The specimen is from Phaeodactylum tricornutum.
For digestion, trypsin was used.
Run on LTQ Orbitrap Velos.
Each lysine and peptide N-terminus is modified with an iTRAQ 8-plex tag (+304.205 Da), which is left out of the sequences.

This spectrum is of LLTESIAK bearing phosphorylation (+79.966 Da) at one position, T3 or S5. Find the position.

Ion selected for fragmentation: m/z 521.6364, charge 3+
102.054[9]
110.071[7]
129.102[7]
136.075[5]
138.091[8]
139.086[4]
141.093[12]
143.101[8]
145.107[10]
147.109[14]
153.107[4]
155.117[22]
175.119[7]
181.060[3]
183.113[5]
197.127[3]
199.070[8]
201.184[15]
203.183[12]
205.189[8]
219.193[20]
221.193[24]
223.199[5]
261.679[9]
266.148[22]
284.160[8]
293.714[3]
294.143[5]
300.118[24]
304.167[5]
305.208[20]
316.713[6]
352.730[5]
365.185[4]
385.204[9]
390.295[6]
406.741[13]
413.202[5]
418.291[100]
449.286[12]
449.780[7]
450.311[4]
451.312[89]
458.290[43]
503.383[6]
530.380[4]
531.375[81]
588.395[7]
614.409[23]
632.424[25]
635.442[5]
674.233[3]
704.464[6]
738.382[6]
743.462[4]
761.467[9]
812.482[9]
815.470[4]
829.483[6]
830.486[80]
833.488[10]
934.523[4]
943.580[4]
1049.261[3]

A modification at S5 accounts for b3 at 632.424 and b4 at 761.467, whereas one at T3 does not. The residue carrying it is S5: LLTES[Phospho]IAK.

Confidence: confident
Peaks accounted for: 418.291 (b1); 451.312 (y1); 531.375 (b2); 830.486 (b5-H3PO4); 632.424 (b3); 614.409 (b3-H2O); 305.208 (whole tag); 833.488 (y5-H3PO4); 102.054 (immonium E); 261.679 (y2++); 761.467 (b4); 503.383 (a2); 390.295 (a1); 704.464 (y4-H3PO4); 352.730 (y4-H3PO4++); 635.442 (y3); 943.580 (b6-H3PO4); 743.462 (b4-H2O)